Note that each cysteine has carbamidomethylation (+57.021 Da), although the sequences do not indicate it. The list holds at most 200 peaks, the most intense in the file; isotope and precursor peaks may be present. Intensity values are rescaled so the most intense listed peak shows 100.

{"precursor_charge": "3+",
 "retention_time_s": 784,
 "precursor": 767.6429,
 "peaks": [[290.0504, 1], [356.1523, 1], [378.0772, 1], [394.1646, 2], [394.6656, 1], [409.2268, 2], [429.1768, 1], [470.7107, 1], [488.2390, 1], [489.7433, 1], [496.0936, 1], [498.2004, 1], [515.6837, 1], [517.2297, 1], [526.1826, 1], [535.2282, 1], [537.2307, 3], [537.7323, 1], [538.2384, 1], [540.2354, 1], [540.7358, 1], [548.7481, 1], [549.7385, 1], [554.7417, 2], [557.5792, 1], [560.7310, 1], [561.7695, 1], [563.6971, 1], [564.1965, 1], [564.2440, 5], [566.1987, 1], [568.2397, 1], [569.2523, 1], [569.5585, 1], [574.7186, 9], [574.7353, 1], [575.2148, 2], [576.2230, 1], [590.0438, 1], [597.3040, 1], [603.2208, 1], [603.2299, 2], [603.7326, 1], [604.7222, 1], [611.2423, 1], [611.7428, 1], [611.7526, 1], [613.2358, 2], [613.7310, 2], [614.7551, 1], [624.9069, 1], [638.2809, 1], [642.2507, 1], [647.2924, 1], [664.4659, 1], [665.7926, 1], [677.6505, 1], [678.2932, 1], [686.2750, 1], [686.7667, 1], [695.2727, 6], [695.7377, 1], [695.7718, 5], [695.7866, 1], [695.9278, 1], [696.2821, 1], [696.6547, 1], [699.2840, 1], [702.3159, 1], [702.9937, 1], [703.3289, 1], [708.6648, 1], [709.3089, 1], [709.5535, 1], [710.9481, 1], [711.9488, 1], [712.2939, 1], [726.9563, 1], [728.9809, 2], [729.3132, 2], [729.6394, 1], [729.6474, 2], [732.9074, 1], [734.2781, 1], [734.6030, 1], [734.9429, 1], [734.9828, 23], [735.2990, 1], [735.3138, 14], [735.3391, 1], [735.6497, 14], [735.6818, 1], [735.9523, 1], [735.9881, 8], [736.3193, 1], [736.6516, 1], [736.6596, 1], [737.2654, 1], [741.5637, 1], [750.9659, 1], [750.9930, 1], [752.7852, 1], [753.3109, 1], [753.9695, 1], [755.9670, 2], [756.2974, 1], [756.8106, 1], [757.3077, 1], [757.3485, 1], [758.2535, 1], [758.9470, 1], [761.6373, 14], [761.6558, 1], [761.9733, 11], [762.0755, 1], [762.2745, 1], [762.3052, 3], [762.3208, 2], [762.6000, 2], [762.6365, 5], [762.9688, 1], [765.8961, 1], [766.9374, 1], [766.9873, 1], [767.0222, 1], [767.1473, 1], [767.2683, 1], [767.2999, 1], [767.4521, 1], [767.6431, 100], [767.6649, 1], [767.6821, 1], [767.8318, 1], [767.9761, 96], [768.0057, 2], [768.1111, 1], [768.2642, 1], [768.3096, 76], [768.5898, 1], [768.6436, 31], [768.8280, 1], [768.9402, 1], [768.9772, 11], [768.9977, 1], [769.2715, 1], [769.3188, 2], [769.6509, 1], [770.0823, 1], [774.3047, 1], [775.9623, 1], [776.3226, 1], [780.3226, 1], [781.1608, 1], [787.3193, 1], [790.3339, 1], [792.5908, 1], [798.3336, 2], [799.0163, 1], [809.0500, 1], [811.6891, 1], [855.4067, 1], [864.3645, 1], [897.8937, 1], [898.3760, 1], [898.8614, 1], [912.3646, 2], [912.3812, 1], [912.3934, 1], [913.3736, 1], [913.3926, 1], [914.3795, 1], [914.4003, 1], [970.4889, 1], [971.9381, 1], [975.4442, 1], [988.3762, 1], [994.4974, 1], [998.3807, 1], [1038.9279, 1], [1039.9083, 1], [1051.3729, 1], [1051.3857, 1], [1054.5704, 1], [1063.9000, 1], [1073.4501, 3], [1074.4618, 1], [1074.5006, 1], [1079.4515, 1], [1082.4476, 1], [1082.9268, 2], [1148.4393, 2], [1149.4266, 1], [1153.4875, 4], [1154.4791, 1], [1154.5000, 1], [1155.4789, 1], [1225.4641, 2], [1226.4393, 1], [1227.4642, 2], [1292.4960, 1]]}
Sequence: HSTPSNSSNPSGPPS(ph)PNS(ph)PHR (confidence 99%)
Mods: phosphorylation on S15 and phosphorylation on S18
Molecular formula: C87H135N31O39P2
Calculated mass: 2299.9009 Da
Matched intensity: 40%
Backbone bonds with an ion: 13 of 20
Neutral mass: 2299.907 Da
Annotated peaks: 356.1523 is b7(2+), 394.1646 is y6(2+), 394.6656 is y6(2+) isotope, 409.2268 is y3, 526.1826 is y8(2+), 566.1987 is y9-NH3(2+), 568.2397 is b12-H2O(2+), 574.7186 is y9(2+), 575.2148 is y9(2+) isotope, 603.2208 is internal PSGPPS(ph), 603.2299 is y10(2+), 603.7326 is y10(2+) isotope, 665.7926 is b14-NH3(2+), 686.2750 is y12-H2O(2+), 686.7667 is y12-NH3(2+), 695.2727 is y12(2+), 695.7718 is y12(2+) isotope, 734.9828 is parent-H3PO4(3+), 735.3138 is parent-H3PO4(3+) isotope, 735.6497 is parent-H3PO4(3+) 2nd isotope, 735.9881 is parent-H3PO4(3+) 3rd isotope, 757.3485 is b16-H3PO4(2+), 761.6373 is parent-H2O(3+), 761.9733 is parent-H2O(3+) isotope, 762.3052 is parent-H2O(3+) 2nd isotope, 762.6365 is parent-H2O(3+) 3rd isotope, 767.6431 is parent(3+), 780.3226 is b8-H2O, 787.3193 is y6, 790.3339 is y15-H3PO4(2+), 798.3336 is b8, 912.3812 is b9, 913.3926 is b9 isotope, 914.4003 is b9 2nd isotope, 988.3762 is y18(2+), 1038.9279 is y19(2+), 1051.3857 is y8, 1063.9000 is b20(2+), 1079.4515 is b11-NH3, 1082.4476 is y20(2+), 1148.4393 is y9, 1153.4875 is b12, 1154.5000 is b12 isotope, 1292.4960 is y11

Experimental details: The sample was sourced from Homo sapiens. Sample details: strain: HEK293T; material: cell lysate; extract: TiO2 phosphopeptide enrichment. The peptides result from digestion with trypsin.